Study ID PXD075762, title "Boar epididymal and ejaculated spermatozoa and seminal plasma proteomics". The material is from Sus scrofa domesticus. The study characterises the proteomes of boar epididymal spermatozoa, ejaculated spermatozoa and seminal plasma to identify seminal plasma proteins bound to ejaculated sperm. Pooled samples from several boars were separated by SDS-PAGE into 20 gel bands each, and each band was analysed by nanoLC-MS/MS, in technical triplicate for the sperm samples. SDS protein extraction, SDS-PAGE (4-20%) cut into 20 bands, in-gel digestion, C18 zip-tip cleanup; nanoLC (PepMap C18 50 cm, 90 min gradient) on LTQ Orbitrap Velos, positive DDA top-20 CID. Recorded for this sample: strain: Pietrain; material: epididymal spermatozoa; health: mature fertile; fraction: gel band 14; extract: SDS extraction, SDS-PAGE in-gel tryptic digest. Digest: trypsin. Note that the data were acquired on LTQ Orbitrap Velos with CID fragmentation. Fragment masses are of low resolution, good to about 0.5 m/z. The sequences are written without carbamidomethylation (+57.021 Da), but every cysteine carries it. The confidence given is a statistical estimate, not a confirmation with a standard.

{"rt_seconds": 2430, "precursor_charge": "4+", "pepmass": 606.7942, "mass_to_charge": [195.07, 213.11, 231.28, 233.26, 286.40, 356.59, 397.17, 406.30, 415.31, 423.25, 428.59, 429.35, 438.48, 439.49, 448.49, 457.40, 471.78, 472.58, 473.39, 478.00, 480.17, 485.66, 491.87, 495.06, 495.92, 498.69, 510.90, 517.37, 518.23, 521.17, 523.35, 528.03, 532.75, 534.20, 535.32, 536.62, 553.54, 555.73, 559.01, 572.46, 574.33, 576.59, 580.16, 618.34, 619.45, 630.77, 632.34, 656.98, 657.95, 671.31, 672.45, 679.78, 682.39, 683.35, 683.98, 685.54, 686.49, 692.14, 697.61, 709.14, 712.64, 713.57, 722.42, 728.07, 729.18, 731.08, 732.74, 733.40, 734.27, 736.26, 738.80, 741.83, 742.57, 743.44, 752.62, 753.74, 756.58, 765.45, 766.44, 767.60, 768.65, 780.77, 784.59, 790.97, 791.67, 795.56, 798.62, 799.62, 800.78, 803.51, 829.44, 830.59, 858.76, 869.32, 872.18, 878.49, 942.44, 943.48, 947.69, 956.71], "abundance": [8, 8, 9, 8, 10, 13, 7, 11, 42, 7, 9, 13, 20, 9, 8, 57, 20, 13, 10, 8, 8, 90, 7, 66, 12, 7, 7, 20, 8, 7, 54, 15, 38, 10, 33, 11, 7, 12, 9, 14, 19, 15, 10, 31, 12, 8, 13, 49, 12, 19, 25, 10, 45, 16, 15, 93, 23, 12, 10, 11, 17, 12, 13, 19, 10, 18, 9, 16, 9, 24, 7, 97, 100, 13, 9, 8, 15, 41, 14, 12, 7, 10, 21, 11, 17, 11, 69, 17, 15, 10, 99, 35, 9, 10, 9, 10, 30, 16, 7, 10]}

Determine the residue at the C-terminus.
Lysine [K].

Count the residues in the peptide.
21 residues long.

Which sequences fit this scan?
REEGEAFAREHGLIFM[Oxidation]ETSAK
Confidence in the match: secure, 99%
Other candidates: none in contention

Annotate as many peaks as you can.
y4 406.30, y5 535.32, y6 682.39, y7 829.44, y8 942.44, y14++ 803.51, b3 415.31, b6 672.45, b11++ 656.98, b12++ 685.54, b12+++ 457.40, b13++ 741.83, b13+++ 495.06, b14++ 798.62, b14+++ 532.75, b15++ 872.18, y5-H2O 517.37, b3-H2O 397.17, y5-H2O iso1 518.23, y6 iso1 683.35, y7 iso1 830.59, y8 iso1 943.48

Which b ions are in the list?
b3, b6, b11, b12, b13, b14 and b15.

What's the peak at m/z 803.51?
Identity of m/z 803.51: y14++ - the last 14 residues (AREHGLIFMETSAK), charge 2+.